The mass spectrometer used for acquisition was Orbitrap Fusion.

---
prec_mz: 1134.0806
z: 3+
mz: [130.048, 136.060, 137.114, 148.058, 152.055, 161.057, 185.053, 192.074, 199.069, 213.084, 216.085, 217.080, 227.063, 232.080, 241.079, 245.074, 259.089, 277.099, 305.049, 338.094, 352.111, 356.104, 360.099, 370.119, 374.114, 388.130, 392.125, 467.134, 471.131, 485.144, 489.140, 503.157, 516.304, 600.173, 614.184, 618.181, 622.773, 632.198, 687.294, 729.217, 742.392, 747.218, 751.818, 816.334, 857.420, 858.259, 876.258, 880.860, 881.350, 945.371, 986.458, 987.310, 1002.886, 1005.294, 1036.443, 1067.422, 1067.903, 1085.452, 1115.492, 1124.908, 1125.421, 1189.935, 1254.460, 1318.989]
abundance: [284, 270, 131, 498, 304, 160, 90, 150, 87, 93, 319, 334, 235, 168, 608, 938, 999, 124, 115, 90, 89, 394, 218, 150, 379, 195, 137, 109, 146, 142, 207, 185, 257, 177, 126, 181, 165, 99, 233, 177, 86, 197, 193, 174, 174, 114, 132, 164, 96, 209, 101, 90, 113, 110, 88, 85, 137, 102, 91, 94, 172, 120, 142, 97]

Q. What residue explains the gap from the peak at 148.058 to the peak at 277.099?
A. The spacing of 129.041 matches glutamate (E), whose residue mass is 129.043.

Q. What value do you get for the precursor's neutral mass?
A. It is 3399.220 Da, since (m/z − 1.00728) × 3 gives that value.

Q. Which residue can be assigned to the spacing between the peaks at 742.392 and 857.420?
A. Peak-to-peak difference 115.028; matches aspartate (D), residue mass 115.027.

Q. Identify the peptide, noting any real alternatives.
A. K[Label:13C(6)15N(2)]K[Label:13C(6)15N(2)]NEPEDEEEEEEEEDEDEEEEDEDEE, almost certain

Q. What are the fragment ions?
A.
- 148.06: y1
- 277.10: y2
- 392.13: y3
- 137.11: b2 2+
- 516.30: b4
- 742.39: b6
- 857.42: b7
- 986.46: b8
- 1115.49: b9
- 622.77: b10 2+
- 687.29: b11 2+
- 751.82: b12 2+
- 816.33: b13 2+
- 880.86: b14 2+
- 945.37: b15 2+
- 1002.89: b16 2+
- 1067.42: b17 2+
- 1124.91: b18 2+
- 130.05: y1-H2O
- 259.09: y2-H2O
- 374.11: y3-H2O
- 503.16: y4-H2O
- 618.18: y5-H2O
- 747.22: y6-H2O
- 876.26: y7-H2O
- 1005.29: y8-H2O
- 217.08: ED-CO internal
- 227.06: ED-H2O internal
- 245.07: ED internal
- 360.10: DED internal
- 370.12: EEE-H2O internal
- 388.13: EEE internal
- 489.14: EDED internal
- 881.35: b14 2+ 13C
- 1125.42: b18 2+ 13C